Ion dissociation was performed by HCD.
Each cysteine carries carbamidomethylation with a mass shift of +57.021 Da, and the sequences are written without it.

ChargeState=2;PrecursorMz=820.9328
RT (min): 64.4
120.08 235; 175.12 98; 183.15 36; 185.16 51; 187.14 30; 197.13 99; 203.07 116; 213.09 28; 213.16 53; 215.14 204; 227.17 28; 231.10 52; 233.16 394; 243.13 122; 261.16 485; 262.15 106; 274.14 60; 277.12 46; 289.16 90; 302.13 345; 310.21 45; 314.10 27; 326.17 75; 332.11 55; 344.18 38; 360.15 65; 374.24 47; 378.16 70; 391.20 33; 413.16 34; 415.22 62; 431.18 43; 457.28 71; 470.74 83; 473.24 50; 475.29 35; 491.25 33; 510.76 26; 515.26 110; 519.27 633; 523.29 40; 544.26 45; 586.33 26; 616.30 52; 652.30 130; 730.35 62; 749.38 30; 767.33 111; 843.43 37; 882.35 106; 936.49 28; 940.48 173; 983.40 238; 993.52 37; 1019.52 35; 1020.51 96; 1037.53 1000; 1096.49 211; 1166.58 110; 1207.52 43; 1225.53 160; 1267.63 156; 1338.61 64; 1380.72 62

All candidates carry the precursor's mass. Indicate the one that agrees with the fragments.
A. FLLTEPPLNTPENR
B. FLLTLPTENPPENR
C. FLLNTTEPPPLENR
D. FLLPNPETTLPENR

Answer: A, FLLTEPPLNTPENR. Totals of matched b and y ions: 16 for A, 9 for B, 6 for C and 7 for D.

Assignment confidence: 0.99
Annotated peaks: y1 = 175.12, y2 = 289.16, y4 = 515.26, y5 = 616.30, y6 = 730.35, y7 = 843.43, y8 = 940.48, y8++ = 470.74, y9 = 1037.53, y9++ = 519.27, y10 = 1166.58, y11 = 1267.63, y12 = 1380.72, b2 = 261.16, b3 = 374.24, b4 = 475.29, y9-H2O = 1019.52, y9-NH3 = 1020.51, y9-NH3++ = 510.76, b4-H2O = 457.28, b5-H2O = 586.33, a2 = 233.16, int LT-CO = 187.14, int LT-H2O = 197.13, int TE-H2O = 213.09, int LT = 215.14, int LL = 227.17, int TE = 231.10, int LTE-H2O = 326.17, int LTE = 344.18, int PPLNT = 523.29, immonium F = 120.08